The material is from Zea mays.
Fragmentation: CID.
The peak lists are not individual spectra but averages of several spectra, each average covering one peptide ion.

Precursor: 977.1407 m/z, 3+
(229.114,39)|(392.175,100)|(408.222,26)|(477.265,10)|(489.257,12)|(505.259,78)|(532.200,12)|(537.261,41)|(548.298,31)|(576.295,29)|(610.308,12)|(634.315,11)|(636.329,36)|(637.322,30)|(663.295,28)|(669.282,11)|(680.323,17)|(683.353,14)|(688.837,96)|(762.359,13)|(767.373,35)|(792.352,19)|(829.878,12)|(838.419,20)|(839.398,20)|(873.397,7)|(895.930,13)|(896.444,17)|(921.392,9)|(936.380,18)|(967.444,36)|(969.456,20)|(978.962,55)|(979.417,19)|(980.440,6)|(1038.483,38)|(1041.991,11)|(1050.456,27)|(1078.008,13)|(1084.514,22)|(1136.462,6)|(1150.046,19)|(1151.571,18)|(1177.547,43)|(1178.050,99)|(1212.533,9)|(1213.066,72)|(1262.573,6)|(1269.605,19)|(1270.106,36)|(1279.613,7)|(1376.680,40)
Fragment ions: 408.222 [y3+] | 537.261 [y4+] | 636.329 [y5+] | 767.373 [y6+] | 967.444 [y8+] | 1038.483 [y9+] | 1151.571 [y10+] | 1279.613 [y11+] | 1376.680 [y12+] | 688.837 [y12++] | 1084.514 [y19++] | 1177.547 [y21++] | 1213.066 [y22++] | 1269.605 [y23++] | 229.114 [b2+] | 392.175 [b3+] | 505.259 [b4+] | 576.295 [b5+] | 762.359 [b7+] | 680.323 [y12-NH3++] | 477.265 [a4+] | 548.298 [a5+] | 610.308 [int. PQLAEA] | 637.322 [y5+ 13C] | 1178.050 [y21++ 13C] | 1270.106 [y23++ 13C]
Top hit: DLYIAGESYAGHYIPQLAEAMVEFNK [0.99]
Elemental formula: C134H197N31O41S
Calculated monoisotopic mass: 2928.4004 Da
Matched intensity: 71%
Order taken from the database: D1-L2, G6-E7, S8-I14, E19-A20, F24-K26